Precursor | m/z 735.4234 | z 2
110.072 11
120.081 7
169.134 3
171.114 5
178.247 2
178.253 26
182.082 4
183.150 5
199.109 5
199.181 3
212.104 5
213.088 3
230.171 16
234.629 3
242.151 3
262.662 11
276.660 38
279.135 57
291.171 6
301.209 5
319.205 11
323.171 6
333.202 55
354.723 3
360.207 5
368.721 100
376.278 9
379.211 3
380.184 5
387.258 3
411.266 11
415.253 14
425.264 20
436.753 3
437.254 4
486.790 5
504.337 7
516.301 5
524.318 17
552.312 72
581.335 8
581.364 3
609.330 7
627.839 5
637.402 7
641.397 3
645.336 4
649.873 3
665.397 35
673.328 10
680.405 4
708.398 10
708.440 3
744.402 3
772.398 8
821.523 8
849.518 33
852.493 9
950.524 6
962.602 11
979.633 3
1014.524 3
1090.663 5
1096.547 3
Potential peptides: {"[TMT6plex]-ANHLAIIQTPY": 0.99}
Chemical formula: C65[13C]4H109N16[15N]O18 | Calculated mass: 1468.8241 Da | Explained intensity: 58% | Bonds covered: 10 of 10 | Species: Desulfitobacterium hafniense | Neutral mass: 1468.832 Da | Cleavage: one end was not made by the enzyme | Order not shown by the fragments: none
Explained peaks: 368.721: b5 2+, 552.312: b3, 279.135: y2, 665.397: b4, 849.518: b6, 425.264: b6 2+, 524.318: a3, 230.171: tag ion, 415.253: b2, 962.602: b7, 110.072: immonium H, 821.523: a6, 637.402: a4, 1090.663: b8, 380.184: y3, 199.109: int. TP, 171.114: int. TP-CO, 301.209: b1, 360.207: b5-NH3 2+, 182.082: y1, 242.151: int. IQ, 387.258: a2

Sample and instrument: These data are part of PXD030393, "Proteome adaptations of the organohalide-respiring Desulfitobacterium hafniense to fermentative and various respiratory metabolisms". The sample derives from Desulfitobacterium hafniense DCB-2. Sample details: strain: DCB-2; material: cells; extract: OFF-Gel peptide fraction; fraction: 09. Enzyme used for proteolysis: trypsin. Acquired on Orbitrap Fusion Lumos with HCD.